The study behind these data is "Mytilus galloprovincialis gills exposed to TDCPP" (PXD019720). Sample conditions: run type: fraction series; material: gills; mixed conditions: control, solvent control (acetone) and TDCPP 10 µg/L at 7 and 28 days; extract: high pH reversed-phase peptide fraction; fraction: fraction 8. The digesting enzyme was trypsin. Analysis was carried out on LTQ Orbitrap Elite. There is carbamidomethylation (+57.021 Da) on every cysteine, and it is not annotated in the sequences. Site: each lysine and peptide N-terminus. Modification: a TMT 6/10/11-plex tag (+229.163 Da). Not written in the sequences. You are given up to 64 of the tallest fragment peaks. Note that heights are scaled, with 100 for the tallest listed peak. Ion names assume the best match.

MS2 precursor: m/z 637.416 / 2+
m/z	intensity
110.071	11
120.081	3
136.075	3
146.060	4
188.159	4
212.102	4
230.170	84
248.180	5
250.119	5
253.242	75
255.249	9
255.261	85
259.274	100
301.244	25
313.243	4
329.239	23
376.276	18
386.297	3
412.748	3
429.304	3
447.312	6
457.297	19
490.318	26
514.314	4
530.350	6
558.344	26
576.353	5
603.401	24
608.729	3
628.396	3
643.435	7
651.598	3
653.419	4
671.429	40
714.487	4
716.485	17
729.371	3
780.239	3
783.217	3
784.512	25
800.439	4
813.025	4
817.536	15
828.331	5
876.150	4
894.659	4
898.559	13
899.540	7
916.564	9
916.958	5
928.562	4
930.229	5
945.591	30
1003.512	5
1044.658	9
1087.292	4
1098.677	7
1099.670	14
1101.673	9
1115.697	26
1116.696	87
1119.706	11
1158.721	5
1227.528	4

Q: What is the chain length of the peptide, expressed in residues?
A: Number of residues: 7.

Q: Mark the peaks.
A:
ion	m/z
cleaved tag	230.17
a1	301.24
b1	329.24
y1	376.28
a2	429.30
b2	457.30
y2	490.32
a3	530.35
b3	558.34
y3	603.40
a4	643.44
b4-H2O	653.42
b4	671.43
y4	716.49
b5	784.51
y5	817.54
b6	898.56
y6-NH3	928.56
y6	945.59

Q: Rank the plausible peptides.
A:
* VQTLINK, firm